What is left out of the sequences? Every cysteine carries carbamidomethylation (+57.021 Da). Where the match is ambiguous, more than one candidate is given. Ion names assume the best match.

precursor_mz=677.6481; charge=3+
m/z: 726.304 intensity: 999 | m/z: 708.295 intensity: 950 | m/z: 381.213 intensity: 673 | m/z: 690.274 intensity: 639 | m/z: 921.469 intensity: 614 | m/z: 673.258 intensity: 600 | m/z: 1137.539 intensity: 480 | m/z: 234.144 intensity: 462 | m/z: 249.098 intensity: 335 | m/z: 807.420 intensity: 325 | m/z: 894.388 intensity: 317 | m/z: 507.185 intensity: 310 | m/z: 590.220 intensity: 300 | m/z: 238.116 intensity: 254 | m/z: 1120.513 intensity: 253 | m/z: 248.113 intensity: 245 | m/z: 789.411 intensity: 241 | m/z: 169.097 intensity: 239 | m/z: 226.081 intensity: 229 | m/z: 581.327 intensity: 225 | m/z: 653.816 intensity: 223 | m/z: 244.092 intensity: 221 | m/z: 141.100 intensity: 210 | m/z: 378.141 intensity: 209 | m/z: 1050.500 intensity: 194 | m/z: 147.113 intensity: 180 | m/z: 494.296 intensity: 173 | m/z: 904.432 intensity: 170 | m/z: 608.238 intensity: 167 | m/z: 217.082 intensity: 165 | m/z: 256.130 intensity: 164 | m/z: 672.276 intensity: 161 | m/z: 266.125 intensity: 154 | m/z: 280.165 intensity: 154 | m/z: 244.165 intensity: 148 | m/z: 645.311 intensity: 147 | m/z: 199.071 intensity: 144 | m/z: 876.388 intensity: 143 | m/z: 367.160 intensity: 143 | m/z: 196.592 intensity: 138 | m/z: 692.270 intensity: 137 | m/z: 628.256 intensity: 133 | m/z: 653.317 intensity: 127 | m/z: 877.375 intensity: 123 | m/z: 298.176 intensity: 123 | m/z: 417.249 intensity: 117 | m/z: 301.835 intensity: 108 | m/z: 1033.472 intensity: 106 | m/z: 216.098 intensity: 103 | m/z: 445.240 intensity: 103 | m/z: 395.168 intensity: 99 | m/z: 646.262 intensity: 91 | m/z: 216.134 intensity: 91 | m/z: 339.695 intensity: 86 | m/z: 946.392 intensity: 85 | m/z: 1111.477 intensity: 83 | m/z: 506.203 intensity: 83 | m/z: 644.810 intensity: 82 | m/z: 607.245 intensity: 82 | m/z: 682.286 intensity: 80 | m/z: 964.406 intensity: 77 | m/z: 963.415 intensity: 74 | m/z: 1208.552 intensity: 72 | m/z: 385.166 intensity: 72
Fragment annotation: y1 +K 147.113; y2 +S 234.144; y3 +F 381.213; y4 +L 494.296; y5 +S 581.327; y6++ +P 339.695; y7 +E 807.420; y8 +N 921.469; y9 +E 1050.500; y10 +S 1137.539; y12++ +PA 653.317; b2 +QH 266.125; b3 +E 395.168; b6 +ETT 726.304; b8 +PA 894.388; y2-H2O 216.134; y7-H2O 789.411; y8-NH3 904.432; y9-NH3 1033.472; y10-NH3 1120.513; y12-NH3++ 644.810; b2-H2O 248.113; b2-NH3 249.098; b3-NH3 378.141; b4-H2O 506.203; b4-NH3 507.185; b5-H2O 607.245; b6-H2O 708.295; b8-H2O 876.388; b8-NH3 877.375; b9-H2O 963.415; b9-NH3 964.406; internal PA-CO 141.100; internal PA 169.097; internal SE-H2O 199.071; internal EN-CO 216.098; internal SE 217.082; internal EN-H2O 226.081; internal PAS-H2O 238.116; internal EN 244.092; internal PAS 256.130; internal PSL-H2O 280.165; internal PSL 298.176; internal PSLF 445.240; internal PASENE 628.256
Best match: QHEETTPASENEPSLFSK
Posterior probability: 99%
Calculated monoisotopic mass: 2029.9229 Da
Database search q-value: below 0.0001
Protein's organism: Sordaria macrospora
Measured neutral mass: 2029.922 Da
Order taken from the database: Q1-H2, E4-T6, P7-A8

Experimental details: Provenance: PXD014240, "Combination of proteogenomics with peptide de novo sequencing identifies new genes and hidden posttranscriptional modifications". This one is from Sordaria macrospora. Conditions of this sample: strain: R19027 (wild type); genotype: wild type; genome: PRJNA391581; material: mycelium; time: 7 days; medium: BMM liquid medium; method: trypsin digestion, pH 8. Peptides were produced with trypsin as the protease.